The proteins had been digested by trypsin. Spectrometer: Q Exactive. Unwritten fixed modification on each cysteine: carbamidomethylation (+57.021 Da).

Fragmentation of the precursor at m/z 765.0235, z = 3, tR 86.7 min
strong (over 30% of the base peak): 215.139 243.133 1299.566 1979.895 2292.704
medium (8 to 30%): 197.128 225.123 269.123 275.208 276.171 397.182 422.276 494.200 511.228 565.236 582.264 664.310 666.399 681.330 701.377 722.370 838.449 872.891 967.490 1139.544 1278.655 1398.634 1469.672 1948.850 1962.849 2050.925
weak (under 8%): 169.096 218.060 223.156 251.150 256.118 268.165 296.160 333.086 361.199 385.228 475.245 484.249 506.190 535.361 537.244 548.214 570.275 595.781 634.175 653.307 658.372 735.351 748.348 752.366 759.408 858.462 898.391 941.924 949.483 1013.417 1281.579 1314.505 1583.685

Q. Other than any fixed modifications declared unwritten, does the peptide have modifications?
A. No modifications to list.

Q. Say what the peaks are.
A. 1979.895 [y18] | 215.139 [a2] | 1299.566 [y11] | 243.133 [b2] | 1139.544 [y10] | 582.264 [int(PGNQNA)] | 2050.925 [y19] | 422.276 [y3] | 1398.634 [y12] | 838.449 [y7] | 511.228 [int(PGNQN)] | 666.399 [y5] | 1962.849 [y18-NH3] | 967.490 [y8] | 397.182 [int(PGNQ)] | 225.123 [b2-H2O] | 1469.672 [y13] | 269.123 [int(PGN)] | 276.171 [int(FK)] | 275.208 [y2] | 535.361 [y4] | 296.160 [b3-H2O] | 333.086 [int(CGD)] | 735.351 [y13 2+] | 484.249 [y8 2+] | 218.060 [int(CG)] | 941.924 [y17 2+] | 949.483 [y8-H2O] | 475.245 [y8-H2O 2+] | 570.275 [y10 2+] | 169.096 [int(AP)]

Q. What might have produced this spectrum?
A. EIAPGNQNAVCGDEGDMIFKK
Confidence in the match: 0.99

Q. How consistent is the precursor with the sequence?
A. Using the theoretical m/z of 765.0244, one obtains an error of -1.2 ppm.